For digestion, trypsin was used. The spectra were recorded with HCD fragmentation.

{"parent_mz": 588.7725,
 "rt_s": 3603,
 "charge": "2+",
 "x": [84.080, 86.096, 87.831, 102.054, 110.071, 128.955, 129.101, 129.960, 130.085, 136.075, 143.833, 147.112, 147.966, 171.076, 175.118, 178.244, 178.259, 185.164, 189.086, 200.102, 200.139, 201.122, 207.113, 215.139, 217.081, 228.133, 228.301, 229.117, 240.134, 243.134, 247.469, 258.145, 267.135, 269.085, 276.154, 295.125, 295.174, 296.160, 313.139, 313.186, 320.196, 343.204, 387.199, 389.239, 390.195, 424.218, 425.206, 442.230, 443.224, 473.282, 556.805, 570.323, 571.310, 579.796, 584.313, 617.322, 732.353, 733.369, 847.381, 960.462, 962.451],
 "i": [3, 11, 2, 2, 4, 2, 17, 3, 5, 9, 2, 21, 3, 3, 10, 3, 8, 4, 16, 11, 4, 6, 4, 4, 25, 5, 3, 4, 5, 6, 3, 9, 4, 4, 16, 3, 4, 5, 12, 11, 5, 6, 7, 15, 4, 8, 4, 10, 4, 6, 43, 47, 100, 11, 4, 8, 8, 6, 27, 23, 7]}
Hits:
1. SEIDDLNNEK: 0.99
Formula: C47H77N13O22 | Monoisotopic mass: 1175.5306 Da | Error: -0.1 ppm | Intensity explained: 31% | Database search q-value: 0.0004
Assignments: imm(K-17) = 84.080; imm(L/I) = 86.096; imm(E) = 102.054; y1-18 = 129.101; y1-17 = 130.085; y1 = 147.112; a2 = 189.086; b2 = 217.081; y2-18 = 258.145; y2 = 276.154; y3 = 390.195; y5 = 617.322; y6 = 732.353; y7 = 847.381; y8 = 960.462